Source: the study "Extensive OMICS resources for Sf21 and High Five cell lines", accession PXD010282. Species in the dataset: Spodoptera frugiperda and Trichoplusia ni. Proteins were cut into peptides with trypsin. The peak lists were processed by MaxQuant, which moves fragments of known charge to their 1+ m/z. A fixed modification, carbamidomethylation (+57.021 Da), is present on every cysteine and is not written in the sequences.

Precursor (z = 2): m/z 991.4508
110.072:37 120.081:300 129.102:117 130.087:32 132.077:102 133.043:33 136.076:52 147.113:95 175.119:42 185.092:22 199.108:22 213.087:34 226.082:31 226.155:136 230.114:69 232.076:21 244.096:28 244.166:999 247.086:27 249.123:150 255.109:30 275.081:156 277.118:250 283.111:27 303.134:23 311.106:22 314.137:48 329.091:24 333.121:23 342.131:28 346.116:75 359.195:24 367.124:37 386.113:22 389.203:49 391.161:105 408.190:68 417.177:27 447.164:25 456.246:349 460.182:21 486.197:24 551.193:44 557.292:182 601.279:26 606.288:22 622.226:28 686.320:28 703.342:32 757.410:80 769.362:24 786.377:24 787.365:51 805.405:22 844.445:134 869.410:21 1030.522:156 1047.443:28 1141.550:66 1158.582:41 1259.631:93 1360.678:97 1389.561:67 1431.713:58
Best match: FENCATTQWSSLTPDPK (0.99)
Modifications: only the fixed ones
Theoretical neutral mass: 1980.8887 Da
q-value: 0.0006
Measured neutral mass: 1980.887 Da
Ion assignments:
110.072 37 ?
120.081 300 immonium F
129.102 117 y1-H2O
130.087 32 y1-NH3
132.077 102 ?
133.043 33 immonium C(cam)
136.076 52 ?
147.113 95 y1
175.119 42 ?
185.092 22 internal PD-CO
199.108 22 internal TP
213.087 34 internal PD
226.082 31 ?
226.155 136 y2-H2O
230.114 69 internal TQ
232.076 21 internal CA
244.096 28 ?
244.166 999 y2
247.086 27 internal NC-CO
249.123 150 a2
255.109 30 ?
275.081 156 internal NC
277.118 250 b2
283.111 27 ?
303.134 23 ?
311.106 22 ?
314.137 48 internal TPD
329.091 24 ?
333.121 23 internal CAT
342.131 28 ?
346.116 75 internal NCA
359.195 24 y3
367.124 37 ?
386.113 22 ?
389.203 49 internal SSLT
391.161 105 b3
408.190 68 ?
417.177 27 ?
447.164 25 internal NCAT
456.246 349 y4
460.182 21 ?
486.197 24 ?
551.193 44 b4
557.292 182 y5
601.279 26 ?
606.288 22 ?
622.226 28 b5
686.320 28 ?
703.342 32 ?
757.410 80 y7
769.362 24 ?
786.377 24 ?
787.365 51 y14-H2O^2
805.405 22 ?
844.445 134 y8
869.410 21 ?
1030.522 156 y9
1047.443 28 ?
1141.550 66 y10-NH3
1158.582 41 y10
1259.631 93 y11
1360.678 97 y12
1389.561 67 ?
1431.713 58 y13